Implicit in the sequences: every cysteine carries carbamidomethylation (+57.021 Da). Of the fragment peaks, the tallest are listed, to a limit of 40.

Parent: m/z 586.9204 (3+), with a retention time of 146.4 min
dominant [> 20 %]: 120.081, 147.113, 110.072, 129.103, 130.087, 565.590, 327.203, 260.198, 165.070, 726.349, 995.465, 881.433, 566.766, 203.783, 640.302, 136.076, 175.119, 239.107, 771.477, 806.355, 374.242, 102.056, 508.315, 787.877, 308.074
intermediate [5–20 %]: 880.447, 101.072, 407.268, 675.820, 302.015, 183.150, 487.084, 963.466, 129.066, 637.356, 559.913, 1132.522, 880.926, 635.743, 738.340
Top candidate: M(+15.99)CTAFHDNEETFLK - 0.99
Molecular formula: C75H111N19O26S2
Calculated monoisotopic mass: 1757.7389 Da
From protein: Albumin (ALB, P02768)
Protein positions: 147-160
Specificity: one end was not made by the enzyme
Residues the ladder does not order: N8-E9
Peak assignments:
  147.113 y1+
  260.198 y2+
  407.268 y3+
  508.315 y4+
  637.356 y5+
  880.447 y7+
  995.465 y8+
  1132.522 y9+
  566.766 y9++
  640.302 y10++
  675.820 y11++
  726.349 y12++
  806.355 y13++
  308.074 b2+
  129.103 y1-H2O+
  130.087 y1-NH3+
  565.590 p-CH4SO+++
  102.056 immonium E
  110.072 immonium H
  120.081 immonium F

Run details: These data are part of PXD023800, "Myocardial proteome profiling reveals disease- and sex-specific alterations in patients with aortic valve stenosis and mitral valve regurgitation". Derived from Homo sapiens. Conditions of this sample: run type: pooled QC; method: Q Exactive HF-X, label-free data-dependent acquisition, unfractionated. Cleaved with trypsin. Frag. method: HCD.